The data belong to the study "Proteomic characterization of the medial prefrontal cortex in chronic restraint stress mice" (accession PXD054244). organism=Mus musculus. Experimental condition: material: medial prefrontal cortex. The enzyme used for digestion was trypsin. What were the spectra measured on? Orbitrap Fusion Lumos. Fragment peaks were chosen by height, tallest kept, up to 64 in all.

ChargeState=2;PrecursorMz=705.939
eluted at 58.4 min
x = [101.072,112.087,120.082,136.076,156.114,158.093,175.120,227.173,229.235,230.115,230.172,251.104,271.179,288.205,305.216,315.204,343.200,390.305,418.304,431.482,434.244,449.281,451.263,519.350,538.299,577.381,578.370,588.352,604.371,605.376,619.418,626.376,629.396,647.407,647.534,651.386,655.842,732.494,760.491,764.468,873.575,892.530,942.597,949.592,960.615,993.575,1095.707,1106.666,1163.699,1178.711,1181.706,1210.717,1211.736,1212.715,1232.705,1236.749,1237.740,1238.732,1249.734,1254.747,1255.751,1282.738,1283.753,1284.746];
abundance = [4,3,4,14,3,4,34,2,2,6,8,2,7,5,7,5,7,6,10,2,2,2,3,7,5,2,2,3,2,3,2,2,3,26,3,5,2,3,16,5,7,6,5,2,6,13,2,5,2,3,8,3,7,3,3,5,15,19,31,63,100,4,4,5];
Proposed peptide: [TMTpro]-LTQILSYLR
How sure: very strong, 99%
PTMs: a TMTpro tag on the N-terminus; Explained intensity: 40%; Backbone bonds with an ion: 8 of 8; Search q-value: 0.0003; From protein: Protein Red (Ik, Q9Z1M8); Location: 282-290; Neutral mass: 1409.863 Da; Stretches of unproven order: none
Peak labels: 101.072 = imm(Q) | 112.087 = imm(R-NH3) | 136.076 = imm(Y) | 158.093 = y1-NH3+ | 175.120 = y1+ | 271.179 = y2-NH3+ | 288.205 = y2+ | 305.216 = tag ion | 343.200 = int. TQI | 390.305 = a1+ | 418.304 = b1+ | 434.244 = y3-NH3+ | 451.263 = y3+ | 519.350 = b2+ | 538.299 = y4+ | 619.418 = a3+ | 629.396 = b3-H2O+ | 647.407 = b3+ | 651.386 = y5+ | 732.494 = a4+ | 760.491 = b4+ | 764.468 = y6+ | 873.575 = b5+ | 892.530 = y7+ | 942.597 = b6-H2O+ | 960.615 = b6+ | 993.575 = y8+ | 1236.749 = b8+